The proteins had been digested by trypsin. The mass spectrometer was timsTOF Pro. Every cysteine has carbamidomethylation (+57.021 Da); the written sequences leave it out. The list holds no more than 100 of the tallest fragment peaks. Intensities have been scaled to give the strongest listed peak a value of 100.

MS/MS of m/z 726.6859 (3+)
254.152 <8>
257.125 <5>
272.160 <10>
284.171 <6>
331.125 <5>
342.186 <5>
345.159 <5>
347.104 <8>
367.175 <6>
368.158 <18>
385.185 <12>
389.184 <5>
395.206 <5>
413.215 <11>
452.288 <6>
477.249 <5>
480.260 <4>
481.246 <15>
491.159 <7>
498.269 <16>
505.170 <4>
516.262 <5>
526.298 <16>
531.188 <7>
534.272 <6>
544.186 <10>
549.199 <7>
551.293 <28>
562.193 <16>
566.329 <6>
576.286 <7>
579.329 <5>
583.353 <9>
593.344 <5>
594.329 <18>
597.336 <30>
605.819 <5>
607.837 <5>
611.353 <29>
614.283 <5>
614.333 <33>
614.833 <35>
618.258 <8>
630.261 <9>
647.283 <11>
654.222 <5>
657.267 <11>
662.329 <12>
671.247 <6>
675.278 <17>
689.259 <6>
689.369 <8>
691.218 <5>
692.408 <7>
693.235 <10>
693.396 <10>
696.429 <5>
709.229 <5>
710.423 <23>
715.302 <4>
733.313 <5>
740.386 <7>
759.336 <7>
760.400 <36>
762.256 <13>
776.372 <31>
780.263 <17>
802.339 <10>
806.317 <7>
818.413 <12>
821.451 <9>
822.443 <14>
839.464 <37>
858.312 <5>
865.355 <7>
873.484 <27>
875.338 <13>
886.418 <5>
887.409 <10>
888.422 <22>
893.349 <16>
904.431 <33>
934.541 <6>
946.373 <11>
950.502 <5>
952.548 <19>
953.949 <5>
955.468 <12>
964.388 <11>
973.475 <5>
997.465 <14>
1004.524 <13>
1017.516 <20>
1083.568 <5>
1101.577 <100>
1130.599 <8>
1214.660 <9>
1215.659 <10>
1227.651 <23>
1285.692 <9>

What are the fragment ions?
b3-H2O (254.15) | b3 (272.16) | y2 (284.17) | int. GGTD (331.13) | int. LPM (342.19) | int. CAL (345.16) | int. DCA (347.10) | int. ISMG (389.18) | y3-H2O (395.21) | y3 (413.22) | y4 (526.30) | y9(2+) (551.29) | int. PMLYA (576.29) | y5-H2O (579.33) | y5 (597.34) | y10(2+) (607.84) | int. PMLYAL (689.37) | b8-H2O (715.30) | b8 (733.31) | y6 (760.40) | a9 (865.36) | y7 (873.48) | b9-H2O (875.34) | y16(2+) (888.42) | b9 (893.35) | b10-H2O (946.37) | y17(2+) (953.95) | b10 (964.39) | y18(2+) (997.47) | y8 (1004.52) | y9-H2O (1083.57) | y9 (1101.58) | y10 (1214.66) | y10 isotope (1215.66) | y11 (1285.69)

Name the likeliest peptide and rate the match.
AISMGGTDCALPMLYALEHK, high

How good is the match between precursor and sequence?
The theoretical m/z is 726.6846, which gives an error of +1.8 ppm.

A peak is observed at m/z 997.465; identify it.
m/z 997.465 is y18(2+): the last 18 residues (SMGGTDCALPMLYALEHK), charge 2+.

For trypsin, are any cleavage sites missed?
None present.

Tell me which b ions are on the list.
b3, b8, b9 and b10.